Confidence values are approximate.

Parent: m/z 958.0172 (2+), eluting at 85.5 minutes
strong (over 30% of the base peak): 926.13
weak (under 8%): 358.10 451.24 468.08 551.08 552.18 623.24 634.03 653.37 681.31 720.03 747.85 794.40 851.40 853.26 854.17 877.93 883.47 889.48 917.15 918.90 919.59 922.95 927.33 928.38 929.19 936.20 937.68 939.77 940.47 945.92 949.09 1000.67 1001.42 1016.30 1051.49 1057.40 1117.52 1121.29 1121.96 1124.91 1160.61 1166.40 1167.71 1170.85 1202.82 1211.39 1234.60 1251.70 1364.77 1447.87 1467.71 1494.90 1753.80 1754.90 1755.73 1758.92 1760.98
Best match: (tmtpro)-YNVLGAETVLTQM(ox)R
Estimated confidence: 90%
Modifications: a TMTpro tag on the N-terminus and oxidation on M13; Elemental formula: C77[13C]7H140N20[15N]2O26S; Bonds covered: 2 of 13; Protein: Heterogeneous nuclear ribonucleoprotein U-like protein 2 (Hnrnpul2, Q00PI9); Residues: 479-492; Order not fixed by the main ion series: Y1-V3, G5-R14
Annotated peaks:
y10-H2O^2+: 552.18
b3: 681.31
b4: 794.40
prec-H2O^2+: 949.09

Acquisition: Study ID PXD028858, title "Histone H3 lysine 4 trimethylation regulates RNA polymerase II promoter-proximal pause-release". Source organism: Mus musculus. Sample details: strain: E14 embryonic stem cells, DPY30-mAID; material: cells; extract: immunoprecipitate; mixed conditions: vehicle (DMSO) 0 h and auxin 8 h; anti-RNA polymerase II and IgG control pull-downs. Peptides were produced with trypsin as the protease. Setup: Orbitrap Fusion Lumos, CID. Fragment masses are of low resolution, good to about 0.5 m/z.